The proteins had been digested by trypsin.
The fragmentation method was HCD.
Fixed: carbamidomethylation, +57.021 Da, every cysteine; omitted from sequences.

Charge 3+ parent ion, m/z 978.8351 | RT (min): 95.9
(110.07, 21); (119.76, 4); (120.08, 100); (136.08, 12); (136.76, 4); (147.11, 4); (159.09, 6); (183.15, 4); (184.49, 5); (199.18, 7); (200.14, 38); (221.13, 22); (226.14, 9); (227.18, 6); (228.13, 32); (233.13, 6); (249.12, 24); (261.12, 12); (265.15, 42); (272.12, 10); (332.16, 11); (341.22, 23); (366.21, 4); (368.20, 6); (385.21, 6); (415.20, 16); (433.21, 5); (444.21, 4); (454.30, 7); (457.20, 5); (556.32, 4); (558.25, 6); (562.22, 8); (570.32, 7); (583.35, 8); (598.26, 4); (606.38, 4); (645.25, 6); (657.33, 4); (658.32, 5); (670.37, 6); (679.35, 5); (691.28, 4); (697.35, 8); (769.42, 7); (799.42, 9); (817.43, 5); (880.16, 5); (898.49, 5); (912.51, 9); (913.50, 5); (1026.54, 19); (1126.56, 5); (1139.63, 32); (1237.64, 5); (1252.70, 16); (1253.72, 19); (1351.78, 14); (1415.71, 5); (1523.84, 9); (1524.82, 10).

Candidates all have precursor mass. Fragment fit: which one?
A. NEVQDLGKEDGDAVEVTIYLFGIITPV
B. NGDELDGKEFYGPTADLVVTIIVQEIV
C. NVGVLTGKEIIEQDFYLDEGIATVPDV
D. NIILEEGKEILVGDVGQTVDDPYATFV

Candidate D: NIILEEGKEILVGDVGQTVDDPYATFV.

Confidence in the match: very high
Fragment assignments:
  120.08 imm(F)
  136.08 imm(Y)
  199.18 internal-II-CO
  200.14 a2
  221.13 internal-TF-CO
  227.18 internal-II
  228.13 b2
  233.13 internal-PY-CO
  249.12 internal-TF
  261.12 internal-PY
  265.15 y2
  272.12 internal-VGD
  332.16 internal-PYA
  341.22 b3
  366.21 y3
  385.21 internal-LVGD
  444.21 internal-EEGK
  454.30 b4
  570.32 b10 2+
  583.35 b5
  679.35 y6-H2O
  697.35 y6
  769.42 b7
  1026.54 b9
  1139.63 b10
  1252.70 b11
  1351.78 b12
  1523.84 b14